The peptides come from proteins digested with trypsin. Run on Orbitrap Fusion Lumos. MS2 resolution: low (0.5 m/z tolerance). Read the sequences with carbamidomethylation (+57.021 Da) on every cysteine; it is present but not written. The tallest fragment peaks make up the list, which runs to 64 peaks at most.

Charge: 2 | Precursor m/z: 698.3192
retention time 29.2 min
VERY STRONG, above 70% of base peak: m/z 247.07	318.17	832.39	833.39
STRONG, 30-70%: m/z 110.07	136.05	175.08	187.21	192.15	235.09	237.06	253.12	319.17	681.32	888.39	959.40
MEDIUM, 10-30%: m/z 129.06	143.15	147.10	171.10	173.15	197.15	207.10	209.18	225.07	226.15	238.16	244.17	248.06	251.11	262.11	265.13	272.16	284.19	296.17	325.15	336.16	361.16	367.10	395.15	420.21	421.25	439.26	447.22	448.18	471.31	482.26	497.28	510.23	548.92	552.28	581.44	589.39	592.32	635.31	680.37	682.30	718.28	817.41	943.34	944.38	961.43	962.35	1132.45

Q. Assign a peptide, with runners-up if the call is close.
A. YTAVEPGEEASDK
Confidence: very high

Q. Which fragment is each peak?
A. 247.07 [b2-H2O], 832.39 [y8], 318.17 [b3-H2O], 237.06 [a2], 944.38 [y9-NH3], 262.11 [y2], 420.21 [y4], 147.10 [y1], 265.13 [b2], 718.28 [b7], 129.06 [y1-H2O], 943.34 [y9-H2O], 961.43 [y9], 336.16 [b3], 244.17 [y2-H2O]